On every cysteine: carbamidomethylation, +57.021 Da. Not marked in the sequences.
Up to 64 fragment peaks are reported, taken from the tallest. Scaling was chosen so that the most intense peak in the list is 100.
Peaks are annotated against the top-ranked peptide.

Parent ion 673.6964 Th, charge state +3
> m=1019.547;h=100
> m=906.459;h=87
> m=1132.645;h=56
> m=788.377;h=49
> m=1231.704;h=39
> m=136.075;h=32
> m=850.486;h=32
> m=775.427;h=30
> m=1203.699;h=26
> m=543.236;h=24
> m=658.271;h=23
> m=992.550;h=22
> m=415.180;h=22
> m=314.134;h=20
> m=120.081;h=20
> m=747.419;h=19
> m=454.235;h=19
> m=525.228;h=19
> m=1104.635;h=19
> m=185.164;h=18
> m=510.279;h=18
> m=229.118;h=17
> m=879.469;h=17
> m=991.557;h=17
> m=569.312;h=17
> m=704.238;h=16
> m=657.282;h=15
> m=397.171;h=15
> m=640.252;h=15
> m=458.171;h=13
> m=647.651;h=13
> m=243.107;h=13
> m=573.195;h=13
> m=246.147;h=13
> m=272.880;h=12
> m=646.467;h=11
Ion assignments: 246.147 (y2); 788.377 (y7); 879.469 (y15(2+)); 775.427 (b6); 906.459 (b7); 1019.547 (b8); 510.279 (b8(2+)); 1132.645 (b9); 1231.704 (b10); 229.118 (y2-NH3); 991.557 (a8); 1104.635 (a9); 243.107 (internal QN); 314.134 (internal PTD); 415.180 (internal PTDT); 657.282 (internal PTDTQN); 120.081 (F immonium)
ID: FNRPFLMIIVPTDTQNI, 0.90
Chemical formula: C93H147N23O25S; Intensity explained: 61%; Bonds covered: 7 of 16; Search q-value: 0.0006; From protein: Alpha-1-antichymotrypsin (SERPINA3, P01011); Residues: 395-411; Protein's organism: Homo sapiens; Observed mass: 2018.067 Da; Order not shown by the fragments: F1-N2, R3-L6, P11-Q15, N16-I17

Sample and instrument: Material from Homo sapiens was analysed. Conditioned media (48 h supplement-free culture or L-PRF), 3 kDa ultrafiltration, BCA assay, 10 µg protein trypsin digested; 0.5 µg peptides on Ultimate 3000 nano-LC with Orbitrap Exploris 480, label-free quantitation. Conditions of this sample: material: L-PRF conditioned medium; extract: conditioned medium, 3 kDa ultrafiltration. Cleaved with trypsin. Peptides were fragmented with HCD.